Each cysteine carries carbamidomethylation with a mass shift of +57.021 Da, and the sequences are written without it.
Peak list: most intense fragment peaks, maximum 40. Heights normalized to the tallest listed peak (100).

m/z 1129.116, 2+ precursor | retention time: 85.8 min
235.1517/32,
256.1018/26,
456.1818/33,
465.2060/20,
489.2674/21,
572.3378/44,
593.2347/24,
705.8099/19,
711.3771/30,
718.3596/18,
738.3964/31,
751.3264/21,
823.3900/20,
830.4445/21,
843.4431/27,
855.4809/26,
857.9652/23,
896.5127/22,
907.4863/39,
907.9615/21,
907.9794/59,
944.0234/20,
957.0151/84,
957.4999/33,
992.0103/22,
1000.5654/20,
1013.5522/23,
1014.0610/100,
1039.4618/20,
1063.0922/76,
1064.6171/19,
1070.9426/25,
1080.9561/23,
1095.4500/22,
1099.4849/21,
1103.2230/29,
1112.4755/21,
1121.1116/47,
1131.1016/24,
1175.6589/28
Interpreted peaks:
572.34 y5
896.51 y8
711.38 b6
1175.66 b10
738.40 b13++
843.44 b15++
907.49 b16++
957.02 b17++
1013.55 b18++
1063.09 b19++
830.44 b7-H2O
Top candidate: HAFEIIHLLTGENPLQVLVN (prob. 90%)
Mods: none
Elemental formula: C104H165N27O29
Theoretical neutral mass: 2256.2267 Da
Taxon: Homo sapiens
Neutral mass: 2256.217 Da
Order not fixed by the main ion series: H1-I6, H7-T10, G11-E12, P14-L15

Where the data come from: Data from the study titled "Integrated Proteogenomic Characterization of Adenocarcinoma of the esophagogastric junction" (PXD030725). The sample was taken from Homo sapiens. Sample details: material: esophagogastric junction tissue. Proteins were subjected to digestion with trypsin. The spectra were recorded on autoflex.